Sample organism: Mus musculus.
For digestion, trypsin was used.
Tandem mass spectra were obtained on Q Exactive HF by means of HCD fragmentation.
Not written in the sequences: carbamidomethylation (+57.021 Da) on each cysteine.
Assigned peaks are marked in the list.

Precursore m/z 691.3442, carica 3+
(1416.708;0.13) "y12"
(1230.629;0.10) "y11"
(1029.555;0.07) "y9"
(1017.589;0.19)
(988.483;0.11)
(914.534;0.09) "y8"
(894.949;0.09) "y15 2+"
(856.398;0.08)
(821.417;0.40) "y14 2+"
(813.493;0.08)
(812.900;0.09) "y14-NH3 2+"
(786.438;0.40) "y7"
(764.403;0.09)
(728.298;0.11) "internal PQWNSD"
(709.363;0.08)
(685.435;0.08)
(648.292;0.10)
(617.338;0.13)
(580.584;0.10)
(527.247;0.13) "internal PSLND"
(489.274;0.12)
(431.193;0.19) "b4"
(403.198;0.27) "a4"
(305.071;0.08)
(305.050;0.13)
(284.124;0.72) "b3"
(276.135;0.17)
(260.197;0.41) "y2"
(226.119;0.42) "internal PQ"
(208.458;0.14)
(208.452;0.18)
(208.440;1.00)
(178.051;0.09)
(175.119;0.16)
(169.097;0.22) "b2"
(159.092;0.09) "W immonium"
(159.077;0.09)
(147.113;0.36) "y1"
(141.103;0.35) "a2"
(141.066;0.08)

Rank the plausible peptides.
PADFPQWNSDKPSLNDIK
Reliability: near certain

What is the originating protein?
Iduronate 2-sulfatase (Ids, Q08890), residues 471 to 488.